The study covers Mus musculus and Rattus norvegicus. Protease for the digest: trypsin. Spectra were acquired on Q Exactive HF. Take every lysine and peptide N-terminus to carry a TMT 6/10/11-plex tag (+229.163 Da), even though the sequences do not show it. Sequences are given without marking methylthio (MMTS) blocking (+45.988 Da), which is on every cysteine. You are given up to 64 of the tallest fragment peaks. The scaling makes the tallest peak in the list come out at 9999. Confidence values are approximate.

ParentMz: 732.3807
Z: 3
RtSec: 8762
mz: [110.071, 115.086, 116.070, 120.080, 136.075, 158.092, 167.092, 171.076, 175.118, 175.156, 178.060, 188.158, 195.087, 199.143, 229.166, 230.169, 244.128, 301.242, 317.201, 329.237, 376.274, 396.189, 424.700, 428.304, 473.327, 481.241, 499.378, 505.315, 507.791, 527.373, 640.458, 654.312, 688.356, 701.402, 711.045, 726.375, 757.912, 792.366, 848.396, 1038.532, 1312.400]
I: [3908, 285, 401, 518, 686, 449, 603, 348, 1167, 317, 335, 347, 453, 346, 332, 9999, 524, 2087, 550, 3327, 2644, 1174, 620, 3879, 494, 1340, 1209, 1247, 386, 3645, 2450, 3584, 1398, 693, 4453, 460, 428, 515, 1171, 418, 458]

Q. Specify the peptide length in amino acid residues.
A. It contains 16 residues.

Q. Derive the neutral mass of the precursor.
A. First m/z − 1.00728, then × 3: 2194.120 Da.

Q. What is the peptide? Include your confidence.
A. VVVLM(+15.99)GSTSDLGHCEK (99%)

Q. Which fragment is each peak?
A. y(1) 376.274 | y(2) 505.315 | y(3) 654.312 | y(4)²⁺ 396.189 | y(5) 848.396 | y(5)²⁺ 424.700 | y(6)²⁺ 481.241 | b(1) 329.237 | b(2) 428.304 | b(3) 527.373 | b(4) 640.458 | a(1) 301.242 | a(3) 499.378 | precursor-CH4SO³⁺ 711.045 | precursor-H2O³⁺ 726.375 | int. GH-CO 167.092 | int. GH 195.087 | int. VV 199.143 | H immonium 110.071 | cleaved tag 230.169

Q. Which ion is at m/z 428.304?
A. At m/z 428.304 the ion is b(2), which denotes the first 2 residues (VV), charge 1+.

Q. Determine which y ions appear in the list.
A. y1, y2, y3, y4, y5 and y6.

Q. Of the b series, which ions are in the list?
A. b1, b2, b3 and b4.

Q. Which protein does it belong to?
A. Bifunctional phosphoribosylaminoimidazole carboxylase/phosphoribosylaminoimidazole succinocarboxamide synthetase (Paics, Q9DCL9, Mus musculus), residues 268 to 283; it is shared, with other genes numbering 2.